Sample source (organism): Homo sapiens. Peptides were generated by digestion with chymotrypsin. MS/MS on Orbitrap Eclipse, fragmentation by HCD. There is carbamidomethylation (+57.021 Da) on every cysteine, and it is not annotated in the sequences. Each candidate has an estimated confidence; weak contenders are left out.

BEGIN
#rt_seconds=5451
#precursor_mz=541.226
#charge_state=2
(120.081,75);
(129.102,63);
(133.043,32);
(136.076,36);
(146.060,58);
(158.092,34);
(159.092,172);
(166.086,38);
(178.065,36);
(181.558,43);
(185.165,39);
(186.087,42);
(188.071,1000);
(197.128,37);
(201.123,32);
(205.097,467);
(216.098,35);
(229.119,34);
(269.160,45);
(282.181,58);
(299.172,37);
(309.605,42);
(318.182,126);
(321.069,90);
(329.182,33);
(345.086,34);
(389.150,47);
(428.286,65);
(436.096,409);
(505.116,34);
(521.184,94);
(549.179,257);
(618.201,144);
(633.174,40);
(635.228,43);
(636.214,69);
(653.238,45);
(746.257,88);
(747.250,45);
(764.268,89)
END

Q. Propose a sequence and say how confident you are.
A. CCDLSQLW
Probability correct: 99%

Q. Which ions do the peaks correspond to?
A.
* 133.043 = a1
* 159.092 = imm(W)
* 201.123 = internal-LS
* 205.097 = y1
* 216.098 = internal-SQ
* 229.119 = internal-DL
* 318.182 = y2
* 321.069 = b2
* 329.182 = internal-LSQ
* 389.150 = internal-CDL
* 436.096 = b3
* 521.184 = a4
* 549.179 = b4
* 618.201 = b5-H2O
* 636.214 = b5
* 746.257 = b6-H2O
* 747.250 = b6-NH3
* 764.268 = b6

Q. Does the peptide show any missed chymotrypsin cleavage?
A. After L4 and L7; 2 in total.

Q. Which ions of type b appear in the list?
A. b2, b3, b4, b5 and b6.